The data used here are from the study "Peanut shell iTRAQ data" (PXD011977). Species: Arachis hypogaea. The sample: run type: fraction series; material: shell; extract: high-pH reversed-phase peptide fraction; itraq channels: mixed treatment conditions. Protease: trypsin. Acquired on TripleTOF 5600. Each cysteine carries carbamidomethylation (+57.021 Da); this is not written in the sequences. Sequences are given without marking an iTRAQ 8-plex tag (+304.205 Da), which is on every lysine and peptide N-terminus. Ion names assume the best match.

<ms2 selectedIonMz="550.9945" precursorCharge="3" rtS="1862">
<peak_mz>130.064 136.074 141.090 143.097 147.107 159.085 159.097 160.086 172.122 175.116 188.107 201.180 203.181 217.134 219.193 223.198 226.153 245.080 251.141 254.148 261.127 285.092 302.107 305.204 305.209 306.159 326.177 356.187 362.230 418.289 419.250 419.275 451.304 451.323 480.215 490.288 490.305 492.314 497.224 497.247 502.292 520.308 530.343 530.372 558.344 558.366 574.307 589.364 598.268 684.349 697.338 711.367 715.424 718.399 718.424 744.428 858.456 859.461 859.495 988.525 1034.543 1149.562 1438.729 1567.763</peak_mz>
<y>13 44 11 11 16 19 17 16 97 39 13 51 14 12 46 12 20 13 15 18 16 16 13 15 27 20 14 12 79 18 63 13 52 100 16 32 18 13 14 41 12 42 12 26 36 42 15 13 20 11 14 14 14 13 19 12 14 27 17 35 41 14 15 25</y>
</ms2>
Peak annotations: y1 +K 451.323, b1 +G 362.230, b3 +PV 558.366, b4 +W 744.428, b5 +D 859.461
Leading candidate: GPVWDEIVK (95%)
Modifications: only the fixed ones
Molecular formula: C63[13C]14H123N17[15N]2O20
Mass error: +0.9 ppm
Cleavages seen: 5 of 8
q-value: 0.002
Order taken from the database: P2-V3, E6-V8
Probably mixed in: NAVEAYVYEMR (3+, m/z 550.28): y2 306.159, b3 589.364, y4 598.268, y5 697.338, b4 718.399